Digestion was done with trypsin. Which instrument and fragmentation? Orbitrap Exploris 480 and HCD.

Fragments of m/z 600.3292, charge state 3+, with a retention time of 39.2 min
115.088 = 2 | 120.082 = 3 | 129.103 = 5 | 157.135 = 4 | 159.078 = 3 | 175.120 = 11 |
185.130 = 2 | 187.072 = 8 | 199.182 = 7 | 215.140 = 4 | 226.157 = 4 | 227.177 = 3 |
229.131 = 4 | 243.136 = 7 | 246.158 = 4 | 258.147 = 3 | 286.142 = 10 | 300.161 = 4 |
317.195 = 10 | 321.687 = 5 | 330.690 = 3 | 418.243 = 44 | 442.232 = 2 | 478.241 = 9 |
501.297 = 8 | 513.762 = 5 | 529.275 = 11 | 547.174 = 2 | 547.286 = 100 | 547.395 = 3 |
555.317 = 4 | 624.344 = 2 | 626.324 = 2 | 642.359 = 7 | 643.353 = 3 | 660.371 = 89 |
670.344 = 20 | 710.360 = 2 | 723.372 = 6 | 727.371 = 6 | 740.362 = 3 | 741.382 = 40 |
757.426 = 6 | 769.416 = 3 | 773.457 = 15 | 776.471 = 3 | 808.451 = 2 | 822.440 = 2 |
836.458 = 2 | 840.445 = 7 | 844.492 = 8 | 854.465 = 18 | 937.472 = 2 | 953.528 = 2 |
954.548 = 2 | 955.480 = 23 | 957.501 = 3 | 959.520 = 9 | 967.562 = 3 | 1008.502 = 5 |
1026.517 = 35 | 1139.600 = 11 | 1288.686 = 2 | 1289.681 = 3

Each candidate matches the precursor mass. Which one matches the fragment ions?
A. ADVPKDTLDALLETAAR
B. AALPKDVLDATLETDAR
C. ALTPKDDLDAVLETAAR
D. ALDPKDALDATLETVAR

A, namely ADVPKDTLDALLETAAR.

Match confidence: 99%
Labelled peaks:
  157.135 int. AL-CO
  159.078 a2
  175.120 y1
  185.130 int. AL
  187.072 b2
  199.182 int. LL-CO
  215.140 int. TL
  226.157 int. PK
  227.177 int. LL
  229.131 y2-NH3
  243.136 int. LE
  246.158 y2
  258.147 a3
  286.142 b3
  317.195 y3
  321.687 y6-H2O++
  330.690 y6++
  418.243 y4
  442.232 int. PKDT
  478.241 b9++
  513.762 b10++
  529.275 y5-H2O
  547.286 y5
  555.317 int. PKDTL
  626.324 b6
  642.359 y6-H2O
  660.371 y6
  670.344 int. PKDTLD
  727.371 b7
  757.426 y14++
  773.457 y7
  822.440 b8-H2O
  840.445 b8
  844.492 y8
  937.472 b9-H2O
  955.480 b9
  959.520 y9
  1008.502 b10-H2O
  1026.517 b10
  1139.600 b11
  1288.686 y12
  1289.681 y12 13C